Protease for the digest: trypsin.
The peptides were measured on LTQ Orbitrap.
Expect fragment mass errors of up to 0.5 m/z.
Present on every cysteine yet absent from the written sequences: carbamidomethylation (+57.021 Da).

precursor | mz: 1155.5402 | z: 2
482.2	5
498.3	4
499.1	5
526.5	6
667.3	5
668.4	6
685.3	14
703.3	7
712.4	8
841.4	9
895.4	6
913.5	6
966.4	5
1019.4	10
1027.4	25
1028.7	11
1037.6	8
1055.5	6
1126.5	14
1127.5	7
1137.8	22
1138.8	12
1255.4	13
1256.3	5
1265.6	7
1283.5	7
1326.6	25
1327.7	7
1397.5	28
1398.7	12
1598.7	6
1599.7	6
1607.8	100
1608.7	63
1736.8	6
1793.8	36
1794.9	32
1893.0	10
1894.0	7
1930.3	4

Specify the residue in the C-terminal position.
That is lysine (K).

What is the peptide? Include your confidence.
CLGSVGEPIAAEVWEWYSEK, 0.99

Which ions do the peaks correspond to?
b5-H2O+ 499.1
y4+ 526.5
b7-H2O+ 685.3
b7+ 703.3
y5+ 712.4
y6+ 841.4
b9-H2O+ 895.4
b9+ 913.5
b10-H2O+ 966.4
y18++ 1019.4
y7+ 1027.4
b11-H2O+ 1037.6
b11+ 1055.5
y8+ 1126.5
y8+ 13C 1127.5
y9+ 1255.4
y9+ 13C 1256.3
b13-H2O+ 1265.6
b13+ 1283.5
y10+ 1326.6
y10+ 13C 1327.7
y11+ 1397.5
y11+ 13C 1398.7
b15+ 1598.7
b15+ 13C 1599.7
y13+ 1607.8
y13+ 13C 1608.7
y14+ 1736.8
y15+ 1793.8
y15+ 13C 1794.9
y16+ 1893.0
y16+ 13C 1894.0

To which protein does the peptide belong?
Acetyl-coenzyme A synthetase 1 (ACS1, Q01574), residues 438 to 457.

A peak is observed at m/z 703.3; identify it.
m/z 703.3 is b7+: the first 7 residues (CLGSVGE), charge 1+.

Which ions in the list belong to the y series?
y4, y5, y6, y7, y8, y9, y10, y11, y13, y14, y15, y16 and y18.